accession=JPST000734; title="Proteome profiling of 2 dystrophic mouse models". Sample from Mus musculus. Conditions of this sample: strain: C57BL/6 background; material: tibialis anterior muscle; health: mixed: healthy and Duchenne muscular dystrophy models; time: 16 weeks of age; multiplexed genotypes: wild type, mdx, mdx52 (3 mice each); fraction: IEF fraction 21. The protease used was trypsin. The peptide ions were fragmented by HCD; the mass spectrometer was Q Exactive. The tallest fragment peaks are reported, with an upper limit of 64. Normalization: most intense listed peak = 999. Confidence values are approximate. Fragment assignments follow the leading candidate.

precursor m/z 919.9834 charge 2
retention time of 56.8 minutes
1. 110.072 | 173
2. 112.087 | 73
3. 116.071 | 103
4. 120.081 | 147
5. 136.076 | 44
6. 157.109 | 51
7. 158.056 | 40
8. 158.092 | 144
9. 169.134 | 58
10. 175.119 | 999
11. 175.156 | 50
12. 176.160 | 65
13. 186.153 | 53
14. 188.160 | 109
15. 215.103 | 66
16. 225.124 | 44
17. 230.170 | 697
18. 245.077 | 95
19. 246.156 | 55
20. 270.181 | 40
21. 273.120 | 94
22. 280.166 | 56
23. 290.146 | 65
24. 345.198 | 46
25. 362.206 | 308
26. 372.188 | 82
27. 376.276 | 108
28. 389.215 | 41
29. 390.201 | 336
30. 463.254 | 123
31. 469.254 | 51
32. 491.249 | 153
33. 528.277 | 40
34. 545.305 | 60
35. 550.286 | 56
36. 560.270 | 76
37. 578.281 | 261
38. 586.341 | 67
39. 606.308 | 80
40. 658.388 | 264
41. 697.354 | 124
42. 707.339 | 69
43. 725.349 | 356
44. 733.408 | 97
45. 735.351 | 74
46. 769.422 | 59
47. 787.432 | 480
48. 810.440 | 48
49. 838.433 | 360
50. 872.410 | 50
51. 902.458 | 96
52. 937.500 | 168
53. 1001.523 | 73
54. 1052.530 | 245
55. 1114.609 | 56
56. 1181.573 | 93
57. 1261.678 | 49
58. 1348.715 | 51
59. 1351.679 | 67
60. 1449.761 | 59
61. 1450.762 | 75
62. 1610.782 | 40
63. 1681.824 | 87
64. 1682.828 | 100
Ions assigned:
m/z 175.119: y1+ +R
m/z 290.146: y2+ +D
m/z 389.215: y3+ +V
m/z 545.305: y5+ +GV
m/z 658.388: y6+ +L
m/z 787.432: y7+ +E
m/z 902.458: y8+ +D
m/z 1001.523: y9+ +V
m/z 1114.609: y10+ +L
m/z 1261.678: y11+ +F
m/z 1348.715: y12+ +S
m/z 1449.761: y13+ +T
m/z 390.201: b1+ +[+229.1629]-C[+57.0215]
m/z 491.249: b2+ +T
m/z 578.281: b3+ +S
m/z 725.349: b4+ +F
m/z 838.433: b5+ +L
m/z 937.500: b6+ +V
m/z 1052.530: b7+ +D
m/z 1181.573: b8+ +E
m/z 1351.679: b10+ +LG
m/z 157.109: y1-H2O+
m/z 158.092: y1-NH3+
m/z 273.120: y2-NH3+
m/z 372.188: y3-NH3+
m/z 528.277: y5-NH3+
m/z 769.422: y7-H2O+
m/z 560.270: b3-H2O+
m/z 707.339: b4-H2O+
m/z 362.206: a1+
m/z 463.254: a2+
m/z 550.286: a3+
m/z 697.354: a4+
m/z 810.440: a5+
m/z 215.103: internal-VD
m/z 245.077: internal-DE
m/z 270.181: internal-LGV
m/z 112.087: imm(R-NH3)
m/z 120.081: imm(F)
m/z 230.170: tag ion
m/z 1450.762: y13+ isotope
Candidate: [+229.1629]-C[+57.0215]TSFLVDELGVVDR
Estimated confidence: 99%
Modifications: a TMT 6/10/11-plex tag on the N-terminus and carbamidomethylation on C1
Precursor error: +4.1 ppm
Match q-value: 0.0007
Protein match: Mitofusin-2 (Mfn2, Q80U63)
Location: 281-294
Organism: Mus musculus